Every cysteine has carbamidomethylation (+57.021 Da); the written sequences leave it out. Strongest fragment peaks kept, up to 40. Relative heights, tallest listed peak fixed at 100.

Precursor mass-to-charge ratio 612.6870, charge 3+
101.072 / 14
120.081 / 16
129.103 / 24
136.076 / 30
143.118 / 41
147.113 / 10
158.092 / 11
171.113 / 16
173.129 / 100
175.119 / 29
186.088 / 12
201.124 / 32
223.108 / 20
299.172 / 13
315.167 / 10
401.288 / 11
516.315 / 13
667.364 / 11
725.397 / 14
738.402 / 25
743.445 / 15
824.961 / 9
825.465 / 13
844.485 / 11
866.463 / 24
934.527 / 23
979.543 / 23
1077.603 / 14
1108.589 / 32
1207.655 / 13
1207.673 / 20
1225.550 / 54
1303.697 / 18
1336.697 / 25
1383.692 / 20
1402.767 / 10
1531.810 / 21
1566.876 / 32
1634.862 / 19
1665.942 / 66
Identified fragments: y1 at 175.12 | y3 at 401.29 | y4 at 516.32 | y6 at 743.45 | y7 at 844.49 | y13 at 1566.88 | y14 at 1665.94 | b2 at 171.11 | b11 at 1207.66 | y1-NH3 at 158.09 | y14-NH3 2+ at 824.96 | a2 at 143.12 | immonium Q at 101.07 | y14-NH3 2+ iso1 at 825.47
Interpretation: GIVNRPLNQTNIDILR
Confidence: near certain
Other contenders: nothing close
Matched intensity: 32%
Backbone bonds with an ion: 8 of 15
Protein: Uncharacterized protein (Tb04.3I12.240, Q583F4)
Location: 236-251
Precursor neutral mass: 1835.039 Da

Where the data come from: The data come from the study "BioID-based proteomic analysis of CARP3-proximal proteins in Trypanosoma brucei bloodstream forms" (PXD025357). The sample was obtained from Trypanosoma brucei. Recorded for this sample: material: cells; time: bloodstream form. Protease: trypsin. Instrument = Q Exactive. Processing: isotope clusters collapsed and converted to charge 1; other peaks left as measured.